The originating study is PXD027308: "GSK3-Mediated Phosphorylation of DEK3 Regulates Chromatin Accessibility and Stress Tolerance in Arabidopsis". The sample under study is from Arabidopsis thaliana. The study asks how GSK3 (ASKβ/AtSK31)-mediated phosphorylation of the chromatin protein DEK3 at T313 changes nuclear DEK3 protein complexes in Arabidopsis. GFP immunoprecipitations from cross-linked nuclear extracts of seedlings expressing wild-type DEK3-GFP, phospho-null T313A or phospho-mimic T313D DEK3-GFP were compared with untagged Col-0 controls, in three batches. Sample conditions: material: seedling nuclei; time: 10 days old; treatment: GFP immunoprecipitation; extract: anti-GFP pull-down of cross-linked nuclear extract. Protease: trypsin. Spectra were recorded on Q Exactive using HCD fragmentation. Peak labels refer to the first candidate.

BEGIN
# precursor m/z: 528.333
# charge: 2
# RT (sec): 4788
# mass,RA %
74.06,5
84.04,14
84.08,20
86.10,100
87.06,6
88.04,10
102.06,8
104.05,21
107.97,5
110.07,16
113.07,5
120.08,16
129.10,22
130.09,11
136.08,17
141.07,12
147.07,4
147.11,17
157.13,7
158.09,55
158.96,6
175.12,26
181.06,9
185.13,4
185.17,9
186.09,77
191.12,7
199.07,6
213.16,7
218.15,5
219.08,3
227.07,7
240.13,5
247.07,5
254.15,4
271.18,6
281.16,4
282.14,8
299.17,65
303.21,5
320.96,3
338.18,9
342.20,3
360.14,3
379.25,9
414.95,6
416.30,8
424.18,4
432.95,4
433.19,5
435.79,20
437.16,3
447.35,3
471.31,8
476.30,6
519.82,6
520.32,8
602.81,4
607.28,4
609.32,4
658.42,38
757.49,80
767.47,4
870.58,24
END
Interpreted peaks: imm. L/I (86.10), y6 (757.49), b2 (186.09), b3 (299.17), a2 (158.09), y5 (658.42), y1 (175.12), y7 (870.58), y7 2+ (435.79), imm. K-NH3 (84.08), imm. E-H2O (84.04), internal IV-CO (185.17), y6 2+ (379.25), y3 (416.30), b3-NH3 (282.14), imm. E (102.06), y8 2+ (471.31), precursor-NH3 2+ isotope (520.32), internal AI-CO (157.13), internal IV (213.16), a3 (271.18), a1 (87.06), precursor-NH3 2+ (519.82), y2 (303.21), b3-H2O (281.16), internal AI (185.13), internal IVE (342.20)
Likeliest peptide: NAIVEILKR, near certain, 99%
Modified residues: none
Formula: C47H86N14O13
Matched intensity: 69%
Bonds covered: 7 of 8
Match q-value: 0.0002
Precursor neutral mass: 1054.651 Da